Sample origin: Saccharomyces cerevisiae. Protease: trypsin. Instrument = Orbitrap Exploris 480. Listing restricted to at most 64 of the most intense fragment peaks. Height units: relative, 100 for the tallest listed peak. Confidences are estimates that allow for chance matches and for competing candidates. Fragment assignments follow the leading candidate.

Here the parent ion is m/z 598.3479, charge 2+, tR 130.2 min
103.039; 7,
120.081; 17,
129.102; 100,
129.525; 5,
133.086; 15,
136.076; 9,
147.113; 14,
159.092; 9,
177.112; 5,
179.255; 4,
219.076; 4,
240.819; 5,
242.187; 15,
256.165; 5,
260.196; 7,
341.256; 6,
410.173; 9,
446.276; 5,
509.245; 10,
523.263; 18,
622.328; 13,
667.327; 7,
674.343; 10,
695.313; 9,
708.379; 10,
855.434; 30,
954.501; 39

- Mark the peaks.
  147.113 (y1 +K) | 260.196 (y2 +I) | 446.276 (y3 +W) | 708.379 (y5 +FD) | 855.434 (y6 +F) | 954.501 (y7 +V) | 242.187 (b2 +LK) | 341.256 (b3 +V) | 129.102 (y1-H2O) | 410.173 (int FFD) | 120.081 (imm(F)) | 159.092 (imm(W))

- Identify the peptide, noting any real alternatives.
  LKVFFDWIK
Certainty: 99%

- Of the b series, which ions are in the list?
  b2 and b3.

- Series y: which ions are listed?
  y1, y2, y3, y5, y6 and y7.

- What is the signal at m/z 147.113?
  m/z 147.113 is assigned as y1, that is, the last residue (K), charge 1+.